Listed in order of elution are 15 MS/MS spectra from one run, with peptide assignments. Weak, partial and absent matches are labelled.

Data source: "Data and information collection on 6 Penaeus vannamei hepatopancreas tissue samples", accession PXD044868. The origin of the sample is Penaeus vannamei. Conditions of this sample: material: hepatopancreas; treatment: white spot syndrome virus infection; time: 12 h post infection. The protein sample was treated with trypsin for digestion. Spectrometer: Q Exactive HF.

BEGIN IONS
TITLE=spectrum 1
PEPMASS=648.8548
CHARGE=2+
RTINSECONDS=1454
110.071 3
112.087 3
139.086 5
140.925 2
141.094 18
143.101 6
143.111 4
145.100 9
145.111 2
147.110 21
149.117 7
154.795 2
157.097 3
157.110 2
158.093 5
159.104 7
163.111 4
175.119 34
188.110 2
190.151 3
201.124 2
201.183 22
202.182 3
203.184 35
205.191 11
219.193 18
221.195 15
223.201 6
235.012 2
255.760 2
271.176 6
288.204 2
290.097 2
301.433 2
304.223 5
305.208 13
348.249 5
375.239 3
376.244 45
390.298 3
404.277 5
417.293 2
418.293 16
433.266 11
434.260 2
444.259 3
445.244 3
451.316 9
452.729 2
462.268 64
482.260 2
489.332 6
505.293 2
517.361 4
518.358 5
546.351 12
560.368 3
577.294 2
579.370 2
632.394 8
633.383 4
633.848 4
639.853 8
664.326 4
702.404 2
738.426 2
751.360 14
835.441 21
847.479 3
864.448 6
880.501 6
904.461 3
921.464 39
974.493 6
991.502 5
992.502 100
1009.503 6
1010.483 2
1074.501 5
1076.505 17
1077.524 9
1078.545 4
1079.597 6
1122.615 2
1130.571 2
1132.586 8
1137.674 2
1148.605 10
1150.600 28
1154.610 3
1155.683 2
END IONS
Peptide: [+304.2054]-QLSSDSSLR [firm]
Explained peaks: 175.12 -> y1+ | 288.20 -> y2+ | 375.24 -> y3+ | 462.27 -> y4+ | 577.29 -> y5+ | 664.33 -> y6+ | 751.36 -> y7+ | 864.45 -> y8+ | 433.27 -> b1+ | 546.35 -> b2+ | 633.38 -> b3+ | 835.44 -> b5+ | 1009.50 -> b7+ | 1122.62 -> b8+ | 157.11 -> y1-H2O+ | 158.09 -> y1-NH3+ | 271.18 -> y2-NH3+ | 444.26 -> y4-H2O+ | 445.24 -> y4-NH3+ | 702.40 -> b4-H2O+ | 904.46 -> b6-H2O+ | 991.50 -> b7-H2O+ | 992.50 -> b7-NH3+ | 518.36 -> a2+ | 639.85 -> precursor-H2O++ | 290.10 -> int(SSD) | 112.09 -> imm. R-NH3

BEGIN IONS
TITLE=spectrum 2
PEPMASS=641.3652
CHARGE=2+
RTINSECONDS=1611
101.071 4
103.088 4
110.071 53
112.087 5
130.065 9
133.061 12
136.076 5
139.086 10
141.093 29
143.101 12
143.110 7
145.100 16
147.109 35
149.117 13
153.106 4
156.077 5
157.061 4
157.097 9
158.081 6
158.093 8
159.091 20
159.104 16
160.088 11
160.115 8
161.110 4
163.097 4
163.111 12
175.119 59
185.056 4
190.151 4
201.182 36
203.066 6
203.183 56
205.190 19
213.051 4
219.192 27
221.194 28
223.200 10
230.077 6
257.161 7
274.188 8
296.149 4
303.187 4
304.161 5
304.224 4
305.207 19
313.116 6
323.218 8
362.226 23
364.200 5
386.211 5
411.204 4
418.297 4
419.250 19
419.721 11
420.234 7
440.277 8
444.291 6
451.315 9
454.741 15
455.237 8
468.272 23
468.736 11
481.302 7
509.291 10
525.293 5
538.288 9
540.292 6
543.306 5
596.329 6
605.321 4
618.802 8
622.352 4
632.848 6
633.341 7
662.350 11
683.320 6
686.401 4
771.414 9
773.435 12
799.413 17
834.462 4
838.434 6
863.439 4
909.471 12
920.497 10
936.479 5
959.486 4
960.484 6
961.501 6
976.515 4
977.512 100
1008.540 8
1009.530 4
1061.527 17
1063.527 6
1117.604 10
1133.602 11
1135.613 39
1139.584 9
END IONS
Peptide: [+304.2054]-GFSNQAVVR [good]
Explained peaks: 175.12 -> y1+ | 274.19 -> y2+ | 444.29 -> y4+ | 686.40 -> y6+ | 773.44 -> y7+ | 920.50 -> y8+ | 596.33 -> b3+ | 838.43 -> b5+ | 909.47 -> b6+ | 1008.54 -> b7+ | 158.09 -> y1-NH3+ | 257.16 -> y2-NH3+ | 481.30 -> a2+ | 632.85 -> precursor-NH3++ | 101.07 -> imm. Q | 112.09 -> imm. R-NH3

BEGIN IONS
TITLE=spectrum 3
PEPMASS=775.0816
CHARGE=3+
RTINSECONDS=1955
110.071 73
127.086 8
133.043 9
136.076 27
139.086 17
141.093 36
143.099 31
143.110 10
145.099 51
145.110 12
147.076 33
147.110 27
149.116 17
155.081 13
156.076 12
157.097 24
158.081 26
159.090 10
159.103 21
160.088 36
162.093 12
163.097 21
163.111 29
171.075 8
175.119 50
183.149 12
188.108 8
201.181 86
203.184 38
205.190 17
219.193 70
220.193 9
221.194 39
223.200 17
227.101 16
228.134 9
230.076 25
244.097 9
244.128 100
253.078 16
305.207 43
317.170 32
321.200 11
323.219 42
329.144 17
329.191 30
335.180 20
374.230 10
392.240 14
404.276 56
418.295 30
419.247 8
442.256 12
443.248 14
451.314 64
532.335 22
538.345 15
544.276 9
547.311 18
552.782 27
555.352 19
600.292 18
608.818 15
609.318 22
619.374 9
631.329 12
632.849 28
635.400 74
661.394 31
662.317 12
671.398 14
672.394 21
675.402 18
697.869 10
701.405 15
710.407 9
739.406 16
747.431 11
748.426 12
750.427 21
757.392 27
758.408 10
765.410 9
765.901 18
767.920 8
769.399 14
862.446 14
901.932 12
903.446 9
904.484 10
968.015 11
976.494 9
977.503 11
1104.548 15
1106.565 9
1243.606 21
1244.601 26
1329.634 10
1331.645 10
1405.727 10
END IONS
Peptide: [+304.2054]-VQSQN[+0.9840]NQLENIDPSK[+304.2054] [good]
Explained peaks: 451.31 -> y1+ | 538.35 -> y2+ | 635.40 -> y3+ | 750.43 -> y4+ | 404.28 -> b1+ | 532.34 -> b2+ | 619.37 -> b3+ | 747.43 -> b4+ | 862.45 -> b5+ | 976.49 -> b6+ | 1104.55 -> b7+ | 1329.63 -> b9-NH3+ | 769.40 -> precursor-NH3+++ | 977.50 -> b6+ M+1

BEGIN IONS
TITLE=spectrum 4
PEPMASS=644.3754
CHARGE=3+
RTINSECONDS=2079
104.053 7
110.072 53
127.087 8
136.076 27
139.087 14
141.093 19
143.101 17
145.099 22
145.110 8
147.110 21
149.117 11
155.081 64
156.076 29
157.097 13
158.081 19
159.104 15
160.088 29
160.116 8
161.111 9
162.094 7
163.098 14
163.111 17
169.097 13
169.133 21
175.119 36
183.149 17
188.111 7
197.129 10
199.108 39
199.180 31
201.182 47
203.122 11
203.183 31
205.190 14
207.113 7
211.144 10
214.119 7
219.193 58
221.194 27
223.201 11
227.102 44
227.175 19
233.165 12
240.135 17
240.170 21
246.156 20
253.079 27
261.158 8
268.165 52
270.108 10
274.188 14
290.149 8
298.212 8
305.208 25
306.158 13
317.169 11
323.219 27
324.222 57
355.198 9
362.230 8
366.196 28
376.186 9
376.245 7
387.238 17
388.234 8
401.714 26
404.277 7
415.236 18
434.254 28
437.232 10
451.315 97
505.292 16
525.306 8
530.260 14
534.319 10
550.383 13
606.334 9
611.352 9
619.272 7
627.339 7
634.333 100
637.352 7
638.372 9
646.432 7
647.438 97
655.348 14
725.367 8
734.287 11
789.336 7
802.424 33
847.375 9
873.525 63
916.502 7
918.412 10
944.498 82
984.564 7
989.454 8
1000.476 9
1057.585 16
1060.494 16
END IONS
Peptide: [+304.2054]-EAEPAAAIPEPVK[+304.2054] with an M+1 precursor [firm]
Explained peaks: 451.32 -> y1+ | 550.38 -> y2+ | 647.44 -> y3+ | 324.22 -> y3++ | 873.53 -> y5+ | 434.25 -> b1+ | 505.29 -> b2+ | 634.33 -> b3+ | 802.42 -> b5+ | 944.50 -> b7+ | 1057.59 -> b8+ | 606.33 -> a3+ | 916.50 -> a7+ | 638.37 -> precursor-NH3+++ | 214.12 -> int(AAA) | 240.14 -> int(PAA)

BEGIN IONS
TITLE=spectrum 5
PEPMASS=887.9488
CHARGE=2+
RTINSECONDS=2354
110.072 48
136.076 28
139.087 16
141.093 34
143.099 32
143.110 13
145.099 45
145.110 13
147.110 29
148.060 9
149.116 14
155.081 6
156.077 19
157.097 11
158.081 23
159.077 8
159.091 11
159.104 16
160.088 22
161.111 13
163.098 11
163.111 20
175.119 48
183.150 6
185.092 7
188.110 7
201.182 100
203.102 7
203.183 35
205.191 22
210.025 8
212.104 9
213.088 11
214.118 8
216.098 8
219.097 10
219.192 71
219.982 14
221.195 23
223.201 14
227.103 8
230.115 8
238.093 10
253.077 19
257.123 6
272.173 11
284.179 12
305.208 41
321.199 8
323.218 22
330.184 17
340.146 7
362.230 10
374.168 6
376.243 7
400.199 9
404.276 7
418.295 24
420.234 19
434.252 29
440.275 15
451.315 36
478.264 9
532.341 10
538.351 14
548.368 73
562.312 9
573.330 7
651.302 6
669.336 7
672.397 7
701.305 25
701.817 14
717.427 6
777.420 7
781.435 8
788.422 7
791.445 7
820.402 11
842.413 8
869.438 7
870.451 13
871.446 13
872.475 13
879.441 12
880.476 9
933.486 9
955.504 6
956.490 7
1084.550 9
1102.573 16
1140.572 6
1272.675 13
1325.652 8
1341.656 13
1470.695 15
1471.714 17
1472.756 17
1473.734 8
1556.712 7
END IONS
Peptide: [+304.2054]-EQEELYQTFQR [fair]
Explained peaks: 175.12 -> y1+ | 842.41 -> y6+ | 955.50 -> y7+ | 1084.55 -> y8+ | 1341.66 -> y10+ | 434.25 -> b1+ | 562.31 -> b2+ | 820.40 -> b4+ | 933.49 -> b5+ | 1325.65 -> b8+ | 879.44 -> precursor-NH3++ | 136.08 -> imm. Y

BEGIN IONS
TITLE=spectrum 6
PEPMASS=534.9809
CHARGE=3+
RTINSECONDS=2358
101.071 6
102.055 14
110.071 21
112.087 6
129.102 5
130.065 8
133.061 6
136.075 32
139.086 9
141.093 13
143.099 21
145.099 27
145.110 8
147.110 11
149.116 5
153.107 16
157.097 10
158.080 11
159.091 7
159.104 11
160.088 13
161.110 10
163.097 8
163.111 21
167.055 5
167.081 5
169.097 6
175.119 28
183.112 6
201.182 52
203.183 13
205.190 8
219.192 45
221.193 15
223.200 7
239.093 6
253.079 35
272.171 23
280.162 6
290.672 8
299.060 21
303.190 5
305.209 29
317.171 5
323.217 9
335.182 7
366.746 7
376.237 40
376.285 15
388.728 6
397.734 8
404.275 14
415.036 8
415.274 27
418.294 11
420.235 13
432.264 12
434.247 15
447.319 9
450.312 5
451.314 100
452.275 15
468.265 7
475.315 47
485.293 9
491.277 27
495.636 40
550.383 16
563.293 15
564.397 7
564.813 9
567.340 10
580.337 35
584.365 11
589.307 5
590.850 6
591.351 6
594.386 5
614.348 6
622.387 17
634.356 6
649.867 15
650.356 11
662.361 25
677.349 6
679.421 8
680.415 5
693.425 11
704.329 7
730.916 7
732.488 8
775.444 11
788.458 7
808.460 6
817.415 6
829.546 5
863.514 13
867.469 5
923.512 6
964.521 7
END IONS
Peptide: [+304.2054]-FQITEEVK[+304.2054] with an M+1 precursor [good]
Explained peaks: 451.31 -> y1+ | 550.38 -> y2+ | 679.42 -> y3+ | 808.46 -> y4+ | 452.28 -> b1+ | 580.34 -> b2+ | 693.43 -> b3+ | 923.51 -> b5+ | 101.07 -> imm. Q | 102.06 -> imm. E | 305.21 -> tag ion

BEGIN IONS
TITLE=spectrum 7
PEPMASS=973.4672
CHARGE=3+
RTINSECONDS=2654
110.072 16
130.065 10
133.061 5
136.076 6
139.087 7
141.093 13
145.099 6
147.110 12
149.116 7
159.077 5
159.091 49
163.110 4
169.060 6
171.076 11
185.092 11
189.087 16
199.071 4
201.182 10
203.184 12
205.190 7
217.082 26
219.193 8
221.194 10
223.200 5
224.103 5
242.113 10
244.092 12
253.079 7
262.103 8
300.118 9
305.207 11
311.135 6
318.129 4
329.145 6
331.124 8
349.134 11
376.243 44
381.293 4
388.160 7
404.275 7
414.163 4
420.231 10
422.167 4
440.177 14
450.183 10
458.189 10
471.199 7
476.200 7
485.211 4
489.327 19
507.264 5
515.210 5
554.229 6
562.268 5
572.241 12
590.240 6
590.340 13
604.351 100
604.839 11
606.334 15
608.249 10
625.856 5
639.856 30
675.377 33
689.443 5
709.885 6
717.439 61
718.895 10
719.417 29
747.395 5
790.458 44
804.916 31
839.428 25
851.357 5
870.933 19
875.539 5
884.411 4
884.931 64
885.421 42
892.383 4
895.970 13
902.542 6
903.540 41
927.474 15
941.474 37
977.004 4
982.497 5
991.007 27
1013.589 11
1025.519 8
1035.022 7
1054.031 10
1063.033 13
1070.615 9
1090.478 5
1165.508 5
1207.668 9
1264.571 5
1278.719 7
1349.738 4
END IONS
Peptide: [+304.2054]-AIDIPAQGHAASGDC[+57.0215]IVSGWGTTSEGG [firm]
Explained peaks: 133.06 -> y2+ | 262.10 -> y3+ | 349.13 -> y4+ | 450.18 -> y5+ | 608.25 -> y7+ | 851.36 -> y9+ | 376.24 -> b1+ | 489.33 -> b2+ | 604.35 -> b3+ | 717.44 -> b4+ | 1013.59 -> b7+ | 1070.62 -> b8+ | 1207.67 -> b9+ | 1278.72 -> b10+ | 639.86 -> b10++ | 1349.74 -> b11+ | 675.38 -> b11++ | 718.90 -> b12++ | 747.40 -> b13++ | 804.92 -> b14++ | 884.93 -> b15++ | 941.47 -> b16++ | 991.01 -> b17++ | 1063.03 -> b19++ | 244.09 -> y3-H2O+ | 331.12 -> y4-H2O+ | 590.24 -> y7-H2O+ | 709.89 -> b12-H2O++ | 982.50 -> b17-NH3++ | 1025.52 -> b18-H2O++ | 1054.03 -> b19-H2O++ | 689.44 -> a4+ | 159.08 -> int(AS) | 171.08 -> int(TS-H2O) | 189.09 -> int(TS) | 199.07 -> int(SE-H2O) | 217.08 -> int(SE) | 300.12 -> int(TSE-H2O) | 318.13 -> int(TSE) | 388.16 -> int(SGWG) | 562.27 -> int(PAQGHA) | 110.07 -> imm. H | 159.09 -> imm. W

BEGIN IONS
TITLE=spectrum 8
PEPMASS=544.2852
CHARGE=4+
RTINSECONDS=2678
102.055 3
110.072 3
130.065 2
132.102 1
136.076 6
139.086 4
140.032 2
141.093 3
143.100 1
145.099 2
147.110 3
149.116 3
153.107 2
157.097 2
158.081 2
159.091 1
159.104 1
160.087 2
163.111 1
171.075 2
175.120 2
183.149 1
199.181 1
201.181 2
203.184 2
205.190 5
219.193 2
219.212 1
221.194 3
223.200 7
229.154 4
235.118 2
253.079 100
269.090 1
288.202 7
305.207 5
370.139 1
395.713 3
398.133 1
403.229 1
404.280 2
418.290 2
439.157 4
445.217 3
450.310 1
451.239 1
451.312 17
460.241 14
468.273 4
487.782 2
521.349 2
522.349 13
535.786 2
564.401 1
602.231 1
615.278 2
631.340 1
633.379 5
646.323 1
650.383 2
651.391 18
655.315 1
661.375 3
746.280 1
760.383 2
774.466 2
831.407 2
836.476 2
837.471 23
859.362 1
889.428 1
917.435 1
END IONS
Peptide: [+304.2054]-YYEAILLDPHHDN[+0.9840]IR [fair]
Explained peaks: 175.12 -> y1+ | 288.20 -> y2+ | 403.23 -> y3+ | 655.32 -> y5+ | 889.43 -> y7+ | 445.22 -> y7++ | 468.27 -> b1+ | 631.34 -> b2+ | 760.38 -> b3+ | 831.41 -> b4+ | 102.06 -> imm. E | 110.07 -> imm. H | 136.08 -> imm. Y

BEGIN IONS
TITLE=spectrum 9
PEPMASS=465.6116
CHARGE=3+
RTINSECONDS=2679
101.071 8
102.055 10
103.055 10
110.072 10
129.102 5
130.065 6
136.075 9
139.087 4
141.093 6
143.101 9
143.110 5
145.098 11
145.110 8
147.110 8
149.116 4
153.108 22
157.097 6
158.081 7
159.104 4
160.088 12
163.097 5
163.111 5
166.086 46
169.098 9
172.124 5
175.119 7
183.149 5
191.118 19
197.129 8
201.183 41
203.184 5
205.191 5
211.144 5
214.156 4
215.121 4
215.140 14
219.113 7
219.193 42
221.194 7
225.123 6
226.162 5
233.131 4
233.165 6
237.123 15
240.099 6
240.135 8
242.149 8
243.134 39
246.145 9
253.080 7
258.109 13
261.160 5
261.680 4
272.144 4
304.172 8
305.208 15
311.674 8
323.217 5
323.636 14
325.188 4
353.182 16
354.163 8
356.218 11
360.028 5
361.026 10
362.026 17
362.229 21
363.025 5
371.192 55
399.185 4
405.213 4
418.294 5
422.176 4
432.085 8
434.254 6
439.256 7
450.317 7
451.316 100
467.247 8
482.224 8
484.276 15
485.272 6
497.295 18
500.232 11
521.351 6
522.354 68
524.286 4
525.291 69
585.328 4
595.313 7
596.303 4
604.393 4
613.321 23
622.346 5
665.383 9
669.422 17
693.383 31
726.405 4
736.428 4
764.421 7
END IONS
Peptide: IEQLEIFAK[+304.2054] [firm]
Explained peaks: 451.32 -> y1+ | 226.16 -> y1++ | 522.35 -> y2+ | 261.68 -> y2++ | 669.42 -> y3+ | 243.13 -> b2+ | 371.19 -> b3+ | 484.28 -> b4+ | 613.32 -> b5+ | 726.41 -> b6+ | 225.12 -> b2-H2O+ | 353.18 -> b3-H2O+ | 354.16 -> b3-NH3+ | 467.25 -> b4-NH3+ | 595.31 -> b5-H2O+ | 215.14 -> a2+ | 356.22 -> int(LEI) | 500.23 -> int(EQLE) | 101.07 -> imm. Q | 102.06 -> imm. E

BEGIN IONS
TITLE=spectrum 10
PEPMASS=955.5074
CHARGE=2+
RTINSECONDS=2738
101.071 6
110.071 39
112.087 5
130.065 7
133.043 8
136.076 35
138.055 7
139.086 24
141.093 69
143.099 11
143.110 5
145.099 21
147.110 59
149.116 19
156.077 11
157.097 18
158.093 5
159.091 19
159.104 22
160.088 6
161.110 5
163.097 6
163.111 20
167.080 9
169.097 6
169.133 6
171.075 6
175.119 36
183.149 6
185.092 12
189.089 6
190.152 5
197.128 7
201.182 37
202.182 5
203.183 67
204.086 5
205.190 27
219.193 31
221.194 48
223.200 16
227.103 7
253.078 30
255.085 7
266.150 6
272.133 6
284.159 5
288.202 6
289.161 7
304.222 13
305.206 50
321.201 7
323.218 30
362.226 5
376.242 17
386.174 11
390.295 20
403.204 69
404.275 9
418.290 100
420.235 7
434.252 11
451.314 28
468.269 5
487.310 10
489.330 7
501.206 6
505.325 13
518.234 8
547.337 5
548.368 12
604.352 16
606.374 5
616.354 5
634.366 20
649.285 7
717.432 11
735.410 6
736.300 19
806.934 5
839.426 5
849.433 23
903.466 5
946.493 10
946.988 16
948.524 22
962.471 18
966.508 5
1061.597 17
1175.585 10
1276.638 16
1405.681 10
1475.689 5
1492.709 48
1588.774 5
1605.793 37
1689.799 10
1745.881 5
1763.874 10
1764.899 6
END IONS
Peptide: [+304.2054]-ISETNVILSMDNNR [firm]
Explained peaks: 175.12 -> y1+ | 289.16 -> y2+ | 403.20 -> y3+ | 518.23 -> y4+ | 736.30 -> y6+ | 962.47 -> y8+ | 1175.59 -> y10+ | 1276.64 -> y11+ | 1405.68 -> y12+ | 1492.71 -> y13+ | 418.29 -> b1+ | 505.33 -> b2+ | 634.37 -> b3+ | 735.41 -> b4+ | 948.52 -> b6+ | 1061.60 -> b7+ | 158.09 -> y1-NH3+ | 272.13 -> y2-NH3+ | 386.17 -> y3-NH3+ | 501.21 -> y4-NH3+ | 1475.69 -> y13-NH3+ | 487.31 -> b2-H2O+ | 616.35 -> b3-H2O+ | 390.30 -> a1+ | 606.37 -> a3+ | 946.49 -> precursor-H2O++ | 946.99 -> precursor-NH3++ | 112.09 -> imm. R-NH3

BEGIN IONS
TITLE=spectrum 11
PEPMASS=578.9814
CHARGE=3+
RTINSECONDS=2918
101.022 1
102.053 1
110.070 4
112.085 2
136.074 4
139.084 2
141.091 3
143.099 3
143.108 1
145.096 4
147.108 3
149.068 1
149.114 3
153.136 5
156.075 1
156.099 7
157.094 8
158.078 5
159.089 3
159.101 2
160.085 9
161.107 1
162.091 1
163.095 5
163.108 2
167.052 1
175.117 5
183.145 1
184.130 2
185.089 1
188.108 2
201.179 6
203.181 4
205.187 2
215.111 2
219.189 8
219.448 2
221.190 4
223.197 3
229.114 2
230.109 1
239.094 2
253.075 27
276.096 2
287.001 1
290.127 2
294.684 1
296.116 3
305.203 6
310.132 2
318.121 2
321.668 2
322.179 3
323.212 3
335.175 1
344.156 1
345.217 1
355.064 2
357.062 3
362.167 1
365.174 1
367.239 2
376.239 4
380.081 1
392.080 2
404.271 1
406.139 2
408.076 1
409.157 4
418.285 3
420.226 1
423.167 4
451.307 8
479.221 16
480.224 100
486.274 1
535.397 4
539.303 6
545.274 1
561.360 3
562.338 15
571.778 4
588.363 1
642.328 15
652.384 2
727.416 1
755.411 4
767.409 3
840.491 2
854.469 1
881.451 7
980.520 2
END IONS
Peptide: [+304.2054]-AYIDNVLPIRPC[+57.0215] [fair]
Explained peaks: 276.10 -> y2+ | 545.27 -> y4+ | 642.33 -> y5+ | 321.67 -> y5++ | 755.41 -> y6+ | 854.47 -> y7+ | 376.24 -> b1+ | 539.30 -> b2+ | 652.38 -> b3+ | 767.41 -> b4+ | 881.45 -> b5+ | 980.52 -> b6+ | 112.09 -> imm. R-NH3 | 136.07 -> imm. Y

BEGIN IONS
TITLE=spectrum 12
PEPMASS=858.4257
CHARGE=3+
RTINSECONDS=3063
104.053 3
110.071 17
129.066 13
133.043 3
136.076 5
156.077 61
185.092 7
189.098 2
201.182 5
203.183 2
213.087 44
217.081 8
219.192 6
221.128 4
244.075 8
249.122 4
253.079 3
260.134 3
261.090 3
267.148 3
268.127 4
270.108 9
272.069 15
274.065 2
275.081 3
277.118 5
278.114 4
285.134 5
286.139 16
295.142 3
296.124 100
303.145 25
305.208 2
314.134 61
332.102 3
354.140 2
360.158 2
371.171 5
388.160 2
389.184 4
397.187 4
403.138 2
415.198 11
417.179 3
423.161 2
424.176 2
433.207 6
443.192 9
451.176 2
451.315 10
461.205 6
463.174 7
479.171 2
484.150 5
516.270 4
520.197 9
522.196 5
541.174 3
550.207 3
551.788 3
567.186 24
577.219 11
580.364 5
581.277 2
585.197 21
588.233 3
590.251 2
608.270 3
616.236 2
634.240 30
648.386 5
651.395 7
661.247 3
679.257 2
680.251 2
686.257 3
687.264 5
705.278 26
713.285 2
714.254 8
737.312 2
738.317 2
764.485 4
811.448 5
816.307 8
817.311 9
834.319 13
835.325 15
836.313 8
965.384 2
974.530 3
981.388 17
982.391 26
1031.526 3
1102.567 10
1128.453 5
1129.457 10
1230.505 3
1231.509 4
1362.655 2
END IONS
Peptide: [+304.2054]-ETIYYGAMEASC[+57.0215]ELAEK[+304.2054] [good]
Explained peaks: 451.32 -> y1+ | 580.36 -> y2+ | 651.40 -> y3+ | 764.49 -> y4+ | 648.39 -> b3+ | 811.45 -> b4+ | 974.53 -> b5+ | 1031.53 -> b6+ | 1102.57 -> b7+ | 1362.66 -> b9+ | 104.05 -> imm. M | 133.04 -> imm. C(cam) | 136.08 -> imm. Y

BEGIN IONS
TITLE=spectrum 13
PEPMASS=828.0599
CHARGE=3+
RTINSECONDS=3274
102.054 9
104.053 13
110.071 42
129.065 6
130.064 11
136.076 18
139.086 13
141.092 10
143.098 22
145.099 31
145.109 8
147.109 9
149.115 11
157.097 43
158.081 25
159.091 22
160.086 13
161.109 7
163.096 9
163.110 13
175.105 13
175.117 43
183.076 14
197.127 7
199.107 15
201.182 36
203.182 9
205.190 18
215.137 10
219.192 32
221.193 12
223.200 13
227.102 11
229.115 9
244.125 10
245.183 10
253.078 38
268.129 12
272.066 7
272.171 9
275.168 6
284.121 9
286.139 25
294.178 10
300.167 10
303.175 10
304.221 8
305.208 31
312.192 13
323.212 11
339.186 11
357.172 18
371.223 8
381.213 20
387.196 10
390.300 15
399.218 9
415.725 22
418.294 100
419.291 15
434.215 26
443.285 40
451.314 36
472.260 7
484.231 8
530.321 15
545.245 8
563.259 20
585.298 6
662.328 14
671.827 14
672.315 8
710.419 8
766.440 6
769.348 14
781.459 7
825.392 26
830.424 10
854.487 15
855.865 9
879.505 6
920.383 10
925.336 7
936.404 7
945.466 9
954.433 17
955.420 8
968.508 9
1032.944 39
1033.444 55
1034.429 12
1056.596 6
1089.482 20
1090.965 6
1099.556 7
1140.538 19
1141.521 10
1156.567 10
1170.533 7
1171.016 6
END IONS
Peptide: [+304.2054]-LPEEGDLFDSVEYVEMQR + a sodium ion in place of a proton (+21.982 Da) (site open) [good]
Explained peaks: 175.12 -> y1+ | 303.18 -> y2+ | 434.22 -> y3+ | 563.26 -> y4+ | 662.33 -> y5+ | 825.39 -> y6+ | 954.43 -> y7+ | 1140.54 -> y9+ | 769.35 -> y12++ | 1032.94 -> y17++ | 418.29 -> b1+ | 945.47 -> b6+ | 545.25 -> y4-H2O+ | 390.30 -> a1+ | 286.14 -> int(GDL) | 102.05 -> imm. E | 104.05 -> imm. M | 136.08 -> imm. Y | 1033.44 -> y17++ M+1

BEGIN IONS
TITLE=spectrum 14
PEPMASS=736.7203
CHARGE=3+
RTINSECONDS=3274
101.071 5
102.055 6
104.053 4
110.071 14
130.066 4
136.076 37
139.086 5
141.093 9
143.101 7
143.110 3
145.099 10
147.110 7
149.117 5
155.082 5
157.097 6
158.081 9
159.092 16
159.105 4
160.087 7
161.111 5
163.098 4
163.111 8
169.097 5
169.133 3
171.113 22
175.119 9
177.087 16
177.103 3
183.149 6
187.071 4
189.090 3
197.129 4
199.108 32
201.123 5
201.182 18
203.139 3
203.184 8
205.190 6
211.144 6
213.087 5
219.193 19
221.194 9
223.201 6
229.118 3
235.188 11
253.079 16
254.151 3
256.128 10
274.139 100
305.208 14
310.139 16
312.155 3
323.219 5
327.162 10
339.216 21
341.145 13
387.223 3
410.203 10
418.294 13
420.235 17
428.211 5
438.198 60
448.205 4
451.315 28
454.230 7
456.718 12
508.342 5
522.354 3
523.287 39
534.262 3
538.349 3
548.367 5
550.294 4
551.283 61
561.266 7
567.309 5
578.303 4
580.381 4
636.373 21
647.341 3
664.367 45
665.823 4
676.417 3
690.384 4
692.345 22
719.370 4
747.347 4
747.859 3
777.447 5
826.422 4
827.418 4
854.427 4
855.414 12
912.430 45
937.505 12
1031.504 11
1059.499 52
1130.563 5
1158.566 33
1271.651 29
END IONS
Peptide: [+304.2054]-DTGNYGFVLPPDQIIPTG [firm]
Explained peaks: 177.09 -> y2+ | 274.14 -> y3+ | 387.22 -> y4+ | 937.51 -> y9+ | 420.24 -> b1+ | 578.30 -> b3+ | 692.35 -> b4+ | 855.41 -> b5+ | 912.43 -> b6+ | 1059.50 -> b7+ | 1158.57 -> b8+ | 1271.65 -> b9+ | 256.13 -> y3-H2O+ | 827.42 -> a5+ | 1031.50 -> a7+ | 310.14 -> int(PPD) | 341.15 -> int(PDQ) | 438.20 -> int(PPDQ) | 454.23 -> int(PDQI) | 551.28 -> int(PPDQI) | 567.31 -> int(PDQII) | 664.37 -> int(PPDQII) | 101.07 -> imm. Q | 136.08 -> imm. Y

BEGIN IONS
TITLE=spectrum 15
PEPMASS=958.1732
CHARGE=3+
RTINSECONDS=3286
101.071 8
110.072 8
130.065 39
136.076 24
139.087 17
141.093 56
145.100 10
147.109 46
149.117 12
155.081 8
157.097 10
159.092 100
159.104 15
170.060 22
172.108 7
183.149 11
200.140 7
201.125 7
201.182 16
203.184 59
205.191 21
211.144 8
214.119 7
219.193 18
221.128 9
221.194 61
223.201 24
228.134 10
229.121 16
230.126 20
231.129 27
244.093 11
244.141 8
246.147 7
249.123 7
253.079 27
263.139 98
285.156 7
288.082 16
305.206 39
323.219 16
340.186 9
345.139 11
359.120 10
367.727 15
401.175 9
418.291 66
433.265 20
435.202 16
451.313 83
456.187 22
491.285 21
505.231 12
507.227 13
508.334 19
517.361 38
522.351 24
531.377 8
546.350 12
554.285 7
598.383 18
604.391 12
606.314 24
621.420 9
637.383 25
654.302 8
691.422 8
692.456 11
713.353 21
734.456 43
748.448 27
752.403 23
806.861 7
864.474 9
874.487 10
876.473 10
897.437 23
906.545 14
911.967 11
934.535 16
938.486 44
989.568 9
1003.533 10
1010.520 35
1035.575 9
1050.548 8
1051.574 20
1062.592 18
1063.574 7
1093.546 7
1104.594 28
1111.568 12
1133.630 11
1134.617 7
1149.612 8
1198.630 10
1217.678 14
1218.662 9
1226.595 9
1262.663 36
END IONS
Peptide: [+304.2054]-QLGSWLDVN[+0.9840]GEAVYDSVPWK[+304.2054] [tentative] / [+304.2054]-QLGSWLDVNGEAVYDSVPWK[+304.2054] with an M+1 precursor [speculative]
A deamidated peptide is hard to tell from a heavier isotope of the unmodified one.
Explained peaks under the best match: 451.31 -> y1+ | 637.38 -> y2+ | 734.46 -> y3+ | 367.73 -> y3++ | 1035.58 -> y6+ | 1198.63 -> y7+ | 433.27 -> b1+ | 546.35 -> b2+ | 876.47 -> b5+ | 989.57 -> b6+ | 1104.59 -> b7+ | 101.07 -> imm. Q | 136.08 -> imm. Y | 159.09 -> imm. W